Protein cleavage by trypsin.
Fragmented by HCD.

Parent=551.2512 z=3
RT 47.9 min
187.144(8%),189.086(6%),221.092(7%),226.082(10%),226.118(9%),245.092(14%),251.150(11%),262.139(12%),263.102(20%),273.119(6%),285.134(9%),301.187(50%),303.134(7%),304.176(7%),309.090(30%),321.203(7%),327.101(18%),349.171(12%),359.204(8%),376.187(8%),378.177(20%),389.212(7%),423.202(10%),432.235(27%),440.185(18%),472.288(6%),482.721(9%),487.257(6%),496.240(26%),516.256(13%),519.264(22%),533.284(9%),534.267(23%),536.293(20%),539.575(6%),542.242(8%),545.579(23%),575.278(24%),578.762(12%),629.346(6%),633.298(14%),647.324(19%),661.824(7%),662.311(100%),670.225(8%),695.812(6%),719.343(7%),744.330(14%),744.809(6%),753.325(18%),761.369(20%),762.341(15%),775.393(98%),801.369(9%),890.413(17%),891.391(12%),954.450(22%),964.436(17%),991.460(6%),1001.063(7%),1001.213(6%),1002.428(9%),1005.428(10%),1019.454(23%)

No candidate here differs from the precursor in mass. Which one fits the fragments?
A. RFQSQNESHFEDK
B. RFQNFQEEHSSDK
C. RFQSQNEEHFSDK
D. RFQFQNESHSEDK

Which one? C, RFQSQNEEHFSDK.

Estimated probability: 99%
Peak identities: y2 = 262.139, y3 = 349.171, y4 = 496.240, y5 = 633.298, y6 = 762.341, y7 = 891.391, y8 = 1005.428, b2 = 304.176, b3 = 432.235, b4 = 519.264, b5 = 647.324, b6 = 761.369, b7 = 890.413, b8 = 1019.454, b9²⁺ = 578.762, b11²⁺ = 695.812, b12²⁺ = 753.325, b8-NH3 = 1002.428, b12-NH3²⁺ = 744.809, a8 = 991.460, precursor-NH3³⁺ = 545.579